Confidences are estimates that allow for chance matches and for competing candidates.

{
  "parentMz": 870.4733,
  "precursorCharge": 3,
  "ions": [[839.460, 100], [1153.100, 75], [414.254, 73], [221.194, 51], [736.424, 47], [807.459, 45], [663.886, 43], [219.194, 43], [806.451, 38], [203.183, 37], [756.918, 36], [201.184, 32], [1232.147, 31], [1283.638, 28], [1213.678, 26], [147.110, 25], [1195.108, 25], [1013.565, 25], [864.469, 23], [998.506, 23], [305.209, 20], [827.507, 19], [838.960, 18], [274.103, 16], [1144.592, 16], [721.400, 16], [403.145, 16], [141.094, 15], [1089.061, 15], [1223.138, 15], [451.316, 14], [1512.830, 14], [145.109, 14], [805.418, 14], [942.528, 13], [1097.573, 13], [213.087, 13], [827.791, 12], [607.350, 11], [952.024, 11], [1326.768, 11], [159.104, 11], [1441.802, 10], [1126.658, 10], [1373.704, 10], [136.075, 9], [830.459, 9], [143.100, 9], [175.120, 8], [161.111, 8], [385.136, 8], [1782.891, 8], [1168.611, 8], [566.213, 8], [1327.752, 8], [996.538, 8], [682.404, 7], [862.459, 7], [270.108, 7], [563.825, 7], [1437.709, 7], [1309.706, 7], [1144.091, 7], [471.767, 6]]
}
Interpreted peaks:
y4²⁺	414.254
y9²⁺	663.886
y12²⁺	806.451
y11²⁺	756.918
b9	1283.638
y8	1213.678
y6	1013.565
p-H2O³⁺	864.469
b6	998.506
cleaved tag	305.209
y4	827.507
internal-TGD	274.103
y10²⁺	721.400
b4	403.145
y1	451.316
y11	1512.830
y5	942.528
b7	1097.573
b2-H2O	213.087
y8²⁺	607.350
y9	1326.768
y10	1441.802
y7	1126.658
imm. Y	136.075
b4-H2O	385.136
b14	1782.891
b8	1168.611
b5	566.213
y6-NH3	996.538
b3-H2O	270.108
y7²⁺	563.825
y5²⁺	471.767
Possible peptides: {"(+42.01)-STGDYK(+304.21)VADISLADYGRK(+304.21)": "firm, 99%"}
Calculated monoisotopic mass: 2608.3958 Da; Error: +0.9 ppm; Cleavages seen: 12 of 17; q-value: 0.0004; Taxon: Phaeodactylum tricornutum; Stretches of unproven order: S1-D4, Y15-R17

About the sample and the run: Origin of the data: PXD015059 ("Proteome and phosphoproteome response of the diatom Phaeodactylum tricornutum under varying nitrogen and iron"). Organism: Phaeodactylum tricornutum. Conditions of this sample: material: cells. Proteolytic enzyme: trypsin. Spectrometer: LTQ Orbitrap Velos.